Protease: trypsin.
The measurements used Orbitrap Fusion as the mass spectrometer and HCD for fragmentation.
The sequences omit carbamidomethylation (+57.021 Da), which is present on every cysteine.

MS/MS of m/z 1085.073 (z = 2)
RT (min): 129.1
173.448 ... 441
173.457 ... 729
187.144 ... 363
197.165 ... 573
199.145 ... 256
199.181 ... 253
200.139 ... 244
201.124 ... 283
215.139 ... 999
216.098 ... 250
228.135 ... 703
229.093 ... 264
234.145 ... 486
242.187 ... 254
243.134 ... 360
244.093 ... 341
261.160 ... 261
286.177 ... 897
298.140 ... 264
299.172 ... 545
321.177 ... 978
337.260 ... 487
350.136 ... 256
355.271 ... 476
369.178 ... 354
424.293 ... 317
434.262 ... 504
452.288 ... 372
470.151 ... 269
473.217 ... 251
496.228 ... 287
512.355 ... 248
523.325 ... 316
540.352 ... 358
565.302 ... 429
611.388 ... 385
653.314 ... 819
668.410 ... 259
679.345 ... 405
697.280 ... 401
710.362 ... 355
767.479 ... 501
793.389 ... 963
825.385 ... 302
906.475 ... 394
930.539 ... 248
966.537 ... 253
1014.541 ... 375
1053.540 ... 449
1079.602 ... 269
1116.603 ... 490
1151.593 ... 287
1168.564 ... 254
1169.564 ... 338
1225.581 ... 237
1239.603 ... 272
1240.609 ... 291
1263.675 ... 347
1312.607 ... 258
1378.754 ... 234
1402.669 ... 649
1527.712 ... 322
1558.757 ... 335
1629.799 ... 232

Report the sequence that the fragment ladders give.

In neutral form, the 2+ precursor at m/z 1085.073 has a mass of 2168.131 Da.

Take water plus a proton (19.018) as the start and read the y series from the C-terminus:
y2 234.145: +215.127 = a gap consistent with K + S
y3 321.177: +87.032 = S
y4 434.262: +113.085 = L/I
y5 565.302: +131.040 = M
y6 679.345: +114.043 = N
y7 793.389: +114.044 = N
y8 906.475: +113.086 = L/I
y9 1053.540: +147.065 = F
y10 1168.564: +115.024 = D
y11 1239.603: +71.039 = A
y12 1402.669: +163.066 = Y
y ion 1558.757: +156.088 = a gap consistent with R, or G + V
y ion 1629.799: +71.042 = A
Between the last y ion and the whole peptide (MH+): 539.34 = a gap, not read here

b series | from N-terminus | start H+ (1.007):
b2 242.187: +241.180 = a gap consistent with K + L/I
b3 355.271: +113.084 = L/I
b5 540.352: +185.081 = a gap consistent with A + N, or G + Q
b6 611.388: +71.036 = A
b7 668.410: +57.022 = G
b8 767.479: +99.069 = V
b9 930.539: +163.060 = Y
b ion 1116.603: +186.064 = a gap consistent with W, or A + D, or E + G
b ion 1263.675: +147.072 = F

Partial sequence: [gap 241.180]L[gap 185.081]AGVYADFLNNMLS[gap 215.127]. L is written for L/I.

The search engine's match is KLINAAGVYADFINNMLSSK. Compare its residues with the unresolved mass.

KL weighs 241.179, for the gap of 241.180.
NA weighs 185.080, for the gap of 185.081.
SK weighs 215.127, for the gap of 215.127.
The whole peptide comes to 2168.130 Da, against 2168.131 measured.

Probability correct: 0.99
What each peak is: y2 +SK at 234.145, y3 +S at 321.177, y4 +L at 434.262, y5 +M at 565.302, y6 +N at 679.345, y7 +N at 793.389, y8 +I at 906.475, y9 +F at 1053.540, y10 +D at 1168.564, y11 +A at 1239.603, y12 +Y at 1402.669, y14 +GV at 1558.757, y15 +A at 1629.799, b2 +KL at 242.187, b3 +I at 355.271, b5 +NA at 540.352, b6 +A at 611.388, b7 +G at 668.410, b8 +V at 767.479, b9 +Y at 930.539, b11 +AD at 1116.603, b12 +F at 1263.675, b3-H2O at 337.260, b4-NH3 at 452.288, b5-NH3 at 523.325, a5 at 512.355, int(IN-CO) at 200.139, int(LS) at 201.124, int(IN) at 228.135, int(NN) at 229.093, int(FI) at 261.160, int(INA) at 299.172, int(YAD) at 350.136, int(INNM) at 473.217, y10 13C at 1169.564, y11 13C at 1240.609